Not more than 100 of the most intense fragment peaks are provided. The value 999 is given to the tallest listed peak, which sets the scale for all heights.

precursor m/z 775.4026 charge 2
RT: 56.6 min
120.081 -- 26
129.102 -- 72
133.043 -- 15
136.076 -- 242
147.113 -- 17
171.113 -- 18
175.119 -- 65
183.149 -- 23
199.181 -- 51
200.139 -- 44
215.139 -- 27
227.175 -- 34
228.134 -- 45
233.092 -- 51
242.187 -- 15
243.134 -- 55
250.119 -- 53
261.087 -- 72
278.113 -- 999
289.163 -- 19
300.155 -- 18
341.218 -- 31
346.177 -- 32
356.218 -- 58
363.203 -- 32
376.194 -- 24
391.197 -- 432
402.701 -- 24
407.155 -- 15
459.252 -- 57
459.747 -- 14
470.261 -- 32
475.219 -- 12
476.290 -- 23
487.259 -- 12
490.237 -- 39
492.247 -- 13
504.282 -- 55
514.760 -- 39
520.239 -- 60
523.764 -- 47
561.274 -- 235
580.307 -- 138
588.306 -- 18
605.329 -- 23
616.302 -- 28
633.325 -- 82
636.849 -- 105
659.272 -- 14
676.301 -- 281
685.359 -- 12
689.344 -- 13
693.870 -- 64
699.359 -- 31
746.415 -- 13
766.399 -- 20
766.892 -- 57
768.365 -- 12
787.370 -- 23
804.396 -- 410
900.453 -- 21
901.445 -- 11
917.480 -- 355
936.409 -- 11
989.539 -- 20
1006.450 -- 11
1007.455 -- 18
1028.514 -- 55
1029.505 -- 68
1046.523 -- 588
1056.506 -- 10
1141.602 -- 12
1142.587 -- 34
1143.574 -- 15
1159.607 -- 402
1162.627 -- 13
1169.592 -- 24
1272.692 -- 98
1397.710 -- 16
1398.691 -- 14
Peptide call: YNIIEIKDANSNR
Confidence in the match: 0.99
Mods: none
Chemical formula: C66H108N20O23
Matched intensity: 90%
Measured neutral mass: 1548.791 Da
Fragment annotation: imm Y = 136.076, y1 = 175.119, internal II-CO = 199.181, internal NI-CO = 200.139, internal IE-CO = 215.139, internal II = 227.175, internal NI = 228.134, internal IK = 242.187, internal IE = 243.134, a2 = 250.119, b2-NH3 = 261.087, b2 = 278.113, y2 = 289.163, internal NII = 341.218, internal IIE = 356.218, a3 = 363.203, y3 = 376.194, b3 = 391.197, y7 2+ = 402.701, internal NIIE = 470.261, a4 = 476.290, b4-NH3 = 487.259, y4 = 490.237, b4 = 504.282, y9-H2O 2+ = 514.760, y9 2+ = 523.764, y5 = 561.274, y10 2+ = 580.307, a5 = 605.329, b5-NH3 = 616.302, b5 = 633.325, y11 2+ = 636.849, y6-NH3 = 659.272, y6 = 676.301, y12-NH3 2+ = 685.359, y12 2+ = 693.870, b6 = 746.415, p-H2O 2+ = 766.399, p-NH3 2+ = 766.892, y7-NH3 = 787.370, y7 = 804.396, y8-NH3 = 900.453, y8 = 917.480, b8 = 989.539, y9-H2O = 1028.514, y9-NH3 = 1029.505, y9 = 1046.523, y10-H2O = 1141.602, y10-NH3 = 1142.587, y10 = 1159.607, y11 = 1272.692

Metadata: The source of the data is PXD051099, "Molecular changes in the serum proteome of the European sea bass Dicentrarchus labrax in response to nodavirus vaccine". Source organism: Dicentrarchus labrax. Sample conditions: material: blood serum. For digestion, trypsin was used. Instrument | Orbitrap Exploris 480.